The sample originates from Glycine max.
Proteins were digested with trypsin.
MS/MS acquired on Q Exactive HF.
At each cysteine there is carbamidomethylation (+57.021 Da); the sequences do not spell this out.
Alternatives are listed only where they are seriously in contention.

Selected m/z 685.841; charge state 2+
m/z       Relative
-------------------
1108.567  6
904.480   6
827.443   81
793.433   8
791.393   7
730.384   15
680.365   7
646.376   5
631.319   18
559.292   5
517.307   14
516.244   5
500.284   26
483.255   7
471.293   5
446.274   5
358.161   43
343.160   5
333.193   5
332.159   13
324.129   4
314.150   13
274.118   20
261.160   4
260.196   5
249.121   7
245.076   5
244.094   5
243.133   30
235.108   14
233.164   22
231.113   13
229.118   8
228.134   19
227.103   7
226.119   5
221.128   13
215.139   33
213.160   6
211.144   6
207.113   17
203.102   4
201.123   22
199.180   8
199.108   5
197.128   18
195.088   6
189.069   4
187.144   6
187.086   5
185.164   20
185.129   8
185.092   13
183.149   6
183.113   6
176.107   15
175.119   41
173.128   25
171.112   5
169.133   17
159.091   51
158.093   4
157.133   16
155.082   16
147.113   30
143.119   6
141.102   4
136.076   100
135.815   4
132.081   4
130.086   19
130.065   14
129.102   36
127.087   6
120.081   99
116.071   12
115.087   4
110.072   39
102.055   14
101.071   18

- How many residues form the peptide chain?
  It contains 11 residues.

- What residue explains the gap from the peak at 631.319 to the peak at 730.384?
  Gap: 99.065 | Match: valine (V) | Residue mass: 99.068

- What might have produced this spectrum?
  LEDWPVMPVER
Confidence: confident

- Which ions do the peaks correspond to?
  175.12 y1 | 500.28 y4 | 631.32 y5 | 730.38 y6 | 827.44 y7 | 243.13 b2 | 358.16 b3 | 158.09 y1-NH3 | 483.26 y4-NH3 | 215.14 a2 | 102.06 imm. E | 159.09 imm. W

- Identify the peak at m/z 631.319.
  The m/z 631.319 peak is y5, meaning the last 5 residues (MPVER), charge 1+.

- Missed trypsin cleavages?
  None were missed.

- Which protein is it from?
  Amine oxidase (GLYMA_17G085500, K7MKM4), residues 683 to 693 (not unique: other genes encoding it, 4).

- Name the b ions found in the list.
  b2 and b3.